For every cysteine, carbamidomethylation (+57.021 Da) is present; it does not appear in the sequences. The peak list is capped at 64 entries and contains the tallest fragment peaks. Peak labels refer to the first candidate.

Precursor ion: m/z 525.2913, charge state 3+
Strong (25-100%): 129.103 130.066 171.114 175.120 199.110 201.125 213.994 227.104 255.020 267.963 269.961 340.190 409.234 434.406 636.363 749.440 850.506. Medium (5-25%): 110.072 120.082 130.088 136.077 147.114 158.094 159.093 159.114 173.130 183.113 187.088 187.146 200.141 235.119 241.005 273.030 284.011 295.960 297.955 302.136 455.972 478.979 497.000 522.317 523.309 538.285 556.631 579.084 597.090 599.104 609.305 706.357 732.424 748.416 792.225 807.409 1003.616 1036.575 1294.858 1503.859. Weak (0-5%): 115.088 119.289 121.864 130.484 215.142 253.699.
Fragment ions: 175.120 [y1] | 409.234 [y3] | 522.317 [y4] | 636.363 [y5] | 749.440 [y6] | 850.506 [y7] | 1036.575 [y8] | 199.110 [b2] | 538.285 [b5] | 158.094 [y1-NH3] | 732.424 [y6-NH3] | 706.357 [b6-H2O] | 807.409 [b7-H2O] | 171.114 [a2] | 187.146 [TL-CO internal] | 215.142 [TL internal] | 227.104 [PE internal] | 235.119 [PH internal] | 340.190 [PEL internal] | 110.072 [imm(H)] | 159.093 [imm(W)]
Best match: PTPELWTLNLPHR
How sure: 99%
Modified residues: none | Elemental formula: C73H112N20O19 | Calculated monoisotopic mass: 1572.8413 Da | Intensity explained: 53% | Protein match: tRNA (adenine(58)-N(1))-methyltransferase catalytic subunit TRMT61A (TRMT61A, Q96FX7) | Residues: 71-83 | Protein's organism: Homo sapiens | Neutral mass: 1572.852 Da

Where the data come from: Sample source (organism): Homo sapiens. The peptide ions were fragmented by HCD.